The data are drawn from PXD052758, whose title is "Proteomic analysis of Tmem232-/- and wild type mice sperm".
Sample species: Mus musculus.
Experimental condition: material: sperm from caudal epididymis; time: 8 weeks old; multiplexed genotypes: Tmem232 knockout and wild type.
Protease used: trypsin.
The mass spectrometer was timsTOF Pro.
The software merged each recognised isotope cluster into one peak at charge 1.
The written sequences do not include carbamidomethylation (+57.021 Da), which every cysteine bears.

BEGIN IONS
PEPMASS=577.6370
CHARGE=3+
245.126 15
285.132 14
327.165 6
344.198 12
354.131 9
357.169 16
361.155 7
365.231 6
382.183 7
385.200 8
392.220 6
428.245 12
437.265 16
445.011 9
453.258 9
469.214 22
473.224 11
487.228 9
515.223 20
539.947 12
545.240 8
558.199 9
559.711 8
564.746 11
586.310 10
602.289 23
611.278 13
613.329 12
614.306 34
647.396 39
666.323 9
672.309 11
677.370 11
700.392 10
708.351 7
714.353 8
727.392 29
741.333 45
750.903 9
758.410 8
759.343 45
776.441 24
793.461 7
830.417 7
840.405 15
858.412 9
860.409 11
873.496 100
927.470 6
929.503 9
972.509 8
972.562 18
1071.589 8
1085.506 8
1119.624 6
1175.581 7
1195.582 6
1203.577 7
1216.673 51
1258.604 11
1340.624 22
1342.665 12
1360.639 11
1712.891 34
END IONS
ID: ETFHPFVPEHHLIK
Posterior probability: 0.99
Other candidates: -
Modified residues: none; Molecular formula: C83H119N21O20; Calculated mass: 1729.8940 Da; Precursor error: -2.8 ppm; Explained intensity: 57%; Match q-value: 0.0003; Protein: Glycoprotein-N-acetylgalactosamine 3-beta-galactosyltransferase 1 (C1galt1, Q9JJ06); Residues: 264-277; Precursor neutral mass: 1729.889 Da
Peak labels: internal-PF at 245.126 | internal-FH at 285.132 | internal-PFV at 344.198 | internal-FHP at 382.183 | y7-H2O^2 at 428.245 | a4 at 487.228 | b4 at 515.223 | b10-H2O^2 at 602.289 | b10^2 at 611.278 | internal-PEHHL at 614.306 | y5 at 647.396 | y11^2 at 677.370 | b6-H2O at 741.333 | y12^2 at 750.903 | b6 at 759.343 | y6 at 776.441 | a7 at 830.417 | b7-H2O at 840.405 | b7 at 858.412 | y7 at 873.496 | y8 at 972.562 | y9 at 1119.624 | y10 at 1216.673 | b11-H2O at 1340.624